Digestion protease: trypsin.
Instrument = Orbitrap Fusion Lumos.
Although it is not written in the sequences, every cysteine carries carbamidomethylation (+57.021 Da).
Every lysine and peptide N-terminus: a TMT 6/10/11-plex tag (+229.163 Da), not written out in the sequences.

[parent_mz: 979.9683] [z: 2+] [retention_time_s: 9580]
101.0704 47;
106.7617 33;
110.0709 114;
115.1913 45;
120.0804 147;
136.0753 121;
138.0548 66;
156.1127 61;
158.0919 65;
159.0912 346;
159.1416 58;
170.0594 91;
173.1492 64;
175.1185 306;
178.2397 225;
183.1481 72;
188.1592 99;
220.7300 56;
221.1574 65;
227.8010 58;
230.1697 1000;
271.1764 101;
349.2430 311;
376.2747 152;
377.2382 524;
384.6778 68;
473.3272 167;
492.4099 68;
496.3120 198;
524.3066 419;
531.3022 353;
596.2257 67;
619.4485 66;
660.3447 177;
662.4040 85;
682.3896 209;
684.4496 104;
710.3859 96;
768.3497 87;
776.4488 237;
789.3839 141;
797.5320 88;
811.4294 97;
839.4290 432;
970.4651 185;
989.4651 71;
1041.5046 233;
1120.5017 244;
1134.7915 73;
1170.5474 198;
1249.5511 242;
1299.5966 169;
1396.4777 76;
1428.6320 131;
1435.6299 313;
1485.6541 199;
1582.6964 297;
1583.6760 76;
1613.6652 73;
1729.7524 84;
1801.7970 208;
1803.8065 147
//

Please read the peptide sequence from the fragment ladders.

Precursor neutral mass is 1957.922 Da (m/z 979.9683, charge state 2+).

y series read C-terminus first; origin at water plus a proton (19.018):
y1 175.1185: +156.1007 = R
y(n) 531.3022: +356.1837 = residues left unassigned
y(n) 660.3447: +129.0425 = E
y(n) 789.3839: +129.0392 = E
y(n) 989.4651: +200.0812 = maybe A + E; order not shown
y(n) 1120.5017: +131.0366 = M
y(n) 1249.5511: +129.0494 = E
y(n) 1435.6299: +186.0788 = W
y(n) 1582.6964: +147.0665 = F
MH+ - last y ion: 376.23 = F with the terminal +229.16

b ions in order from the N-terminus, measured from a proton (1.007):
b1 377.2382: +376.2309 = F with the terminal +229.16
b2 524.3066: +147.0684 = F
b3 710.3859: +186.0793 = W
b4 839.4290: +129.0431 = E
b5 970.4651: +131.0361 = M
b6 1041.5046: +71.0395 = A
b7 1170.5474: +129.0428 = E
b8 1299.5966: +129.0492 = E
b9 1428.6320: +129.0354 = E
b10 1485.6541: +57.0221 = G
From the final b ion to the whole peptide (MH+ minus water): 455.26 = residues left unassigned

Between the cleavages of b 1485.6541 and y 175.1185, by the precursor mass: 299.16 = maybe L/I + W; order not shown

These singly charged ions give only part of the sequence: FFWEMAEEEG[299.16]R.

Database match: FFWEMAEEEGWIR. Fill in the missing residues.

The gap of 299.16 is WI, calculated 299.163.
The whole peptide comes to 1957.924 Da, against 1957.922 measured.

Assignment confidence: very strong
Identified fragments: 120.08 (Imm-F), 158.09 (y1-NH3), 159.09 (Imm-W), 175.12 (y1), 230.17 (cleaved tag), 271.18 (y2-NH3), 349.24 (a1), 377.24 (b1), 496.31 (a2), 524.31 (b2), 531.30 (y4), 660.34 (y5), 682.39 (a3), 710.39 (b3), 789.38 (y6), 811.43 (a4), 839.43 (b4), 970.47 (b5), 989.47 (y8), 1041.50 (b6), 1120.50 (y9), 1170.55 (b7), 1249.55 (y10), 1299.60 (b8), 1428.63 (b9), 1435.63 (y11), 1485.65 (b10), 1582.70 (y12)